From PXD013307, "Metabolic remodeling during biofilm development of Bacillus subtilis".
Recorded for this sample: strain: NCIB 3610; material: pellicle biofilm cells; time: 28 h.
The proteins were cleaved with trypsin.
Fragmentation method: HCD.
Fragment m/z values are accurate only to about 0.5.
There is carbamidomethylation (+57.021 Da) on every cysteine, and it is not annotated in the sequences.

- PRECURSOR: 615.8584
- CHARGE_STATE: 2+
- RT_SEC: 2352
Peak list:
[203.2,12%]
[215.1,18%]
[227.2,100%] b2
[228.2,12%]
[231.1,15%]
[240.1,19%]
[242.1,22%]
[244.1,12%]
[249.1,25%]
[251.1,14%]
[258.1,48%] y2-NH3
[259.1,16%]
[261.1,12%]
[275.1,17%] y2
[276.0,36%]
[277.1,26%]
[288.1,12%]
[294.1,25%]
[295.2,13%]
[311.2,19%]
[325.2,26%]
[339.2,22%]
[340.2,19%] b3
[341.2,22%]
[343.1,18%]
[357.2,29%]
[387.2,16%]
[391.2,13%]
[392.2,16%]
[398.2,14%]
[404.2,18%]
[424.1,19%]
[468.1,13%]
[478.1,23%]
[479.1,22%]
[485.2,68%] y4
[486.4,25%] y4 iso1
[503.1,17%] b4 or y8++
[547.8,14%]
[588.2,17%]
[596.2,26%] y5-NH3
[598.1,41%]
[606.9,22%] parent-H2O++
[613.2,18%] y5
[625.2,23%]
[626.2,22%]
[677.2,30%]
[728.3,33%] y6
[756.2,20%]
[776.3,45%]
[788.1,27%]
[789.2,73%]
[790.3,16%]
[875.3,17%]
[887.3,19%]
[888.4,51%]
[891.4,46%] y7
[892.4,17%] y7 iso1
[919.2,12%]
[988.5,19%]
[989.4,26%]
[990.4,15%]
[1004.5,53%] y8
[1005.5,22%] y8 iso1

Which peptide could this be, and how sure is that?
ILLYDQPLQK [99%]